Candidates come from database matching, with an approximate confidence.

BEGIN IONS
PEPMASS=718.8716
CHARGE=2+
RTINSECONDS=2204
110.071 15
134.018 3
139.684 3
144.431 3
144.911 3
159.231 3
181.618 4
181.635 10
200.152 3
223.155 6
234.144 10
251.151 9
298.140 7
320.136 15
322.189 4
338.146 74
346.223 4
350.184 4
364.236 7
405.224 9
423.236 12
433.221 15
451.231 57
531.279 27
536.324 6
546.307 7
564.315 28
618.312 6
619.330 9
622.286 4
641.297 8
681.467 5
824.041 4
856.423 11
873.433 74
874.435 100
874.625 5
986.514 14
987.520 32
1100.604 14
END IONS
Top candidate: EAHLIPSASPAESK (prob. 90%)
Modifications: none
Calculated monoisotopic mass: 1435.7307 Da
Error: -1.4 ppm
Share of listed intensity explained: 62%
Backbone bonds with an ion: 6 of 13
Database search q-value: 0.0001
Cleavage: one end was not made by the enzyme
Residues the ladder does not order: E1-H3, P6-A8, P10-E12, S13-K14
Labelled peaks: {"b3": 338.146, "y9": 873.433, "b4": 451.231, "b5": 564.315, "y5": 531.279, "b3-H2O": 320.136, "H immonium": 110.071, "b4-H2O": 433.221, "y10": 986.514, "a4": 423.236, "y2": 234.144, "internal HL": 251.151, "b5-H2O": 546.307, "internal PAE": 298.140, "internal HLI": 364.236, "a5": 536.324, "y6": 618.312, "internal HL-CO": 223.155, "internal AHL": 322.189}

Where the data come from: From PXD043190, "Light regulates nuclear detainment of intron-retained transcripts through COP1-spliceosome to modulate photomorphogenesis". The sample derives from Arabidopsis thaliana. Protease for the digest: trypsin. Instrument: Orbitrap Fusion (fragmentation by HCD).